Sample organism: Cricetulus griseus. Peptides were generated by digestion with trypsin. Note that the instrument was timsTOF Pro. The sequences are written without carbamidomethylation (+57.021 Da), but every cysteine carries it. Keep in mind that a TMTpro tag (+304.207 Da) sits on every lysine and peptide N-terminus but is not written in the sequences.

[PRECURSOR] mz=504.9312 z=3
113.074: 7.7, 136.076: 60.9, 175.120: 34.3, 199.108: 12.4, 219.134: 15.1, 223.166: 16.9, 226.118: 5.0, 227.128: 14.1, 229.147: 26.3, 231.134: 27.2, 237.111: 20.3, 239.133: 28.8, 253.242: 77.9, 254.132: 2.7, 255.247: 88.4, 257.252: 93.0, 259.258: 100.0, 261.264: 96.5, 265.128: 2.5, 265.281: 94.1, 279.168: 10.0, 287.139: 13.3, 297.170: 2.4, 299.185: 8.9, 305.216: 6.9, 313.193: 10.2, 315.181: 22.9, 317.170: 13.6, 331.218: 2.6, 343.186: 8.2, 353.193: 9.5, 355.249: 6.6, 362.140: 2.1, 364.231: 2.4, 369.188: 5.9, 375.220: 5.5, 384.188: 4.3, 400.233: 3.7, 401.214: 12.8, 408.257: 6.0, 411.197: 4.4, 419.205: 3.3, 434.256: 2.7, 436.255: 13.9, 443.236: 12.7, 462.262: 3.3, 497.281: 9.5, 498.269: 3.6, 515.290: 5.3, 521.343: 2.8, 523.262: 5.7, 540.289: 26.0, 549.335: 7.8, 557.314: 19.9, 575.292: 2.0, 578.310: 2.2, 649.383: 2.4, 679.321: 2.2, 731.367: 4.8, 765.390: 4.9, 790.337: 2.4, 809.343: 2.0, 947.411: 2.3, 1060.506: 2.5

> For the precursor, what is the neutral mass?
Evaluating 3 × (m/z − 1.00728) gives 1511.772 Da.

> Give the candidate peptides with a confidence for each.
MIEYDPERR
Conf.: near certain

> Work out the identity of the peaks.
ion	m/z
imm Y	136.076
y1	175.120
whole tag	305.216
y2	331.218
a1	408.257
b1	436.255
y3-NH3	443.236
a2	521.343
y4-NH3	540.289
b2	549.335
y4	557.314
y7-NH3	947.411
y8-NH3	1060.506

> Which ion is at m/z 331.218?
The ion y2 gives the peak at m/z 331.218; it corresponds to the last 2 residues (RR), charge 1+.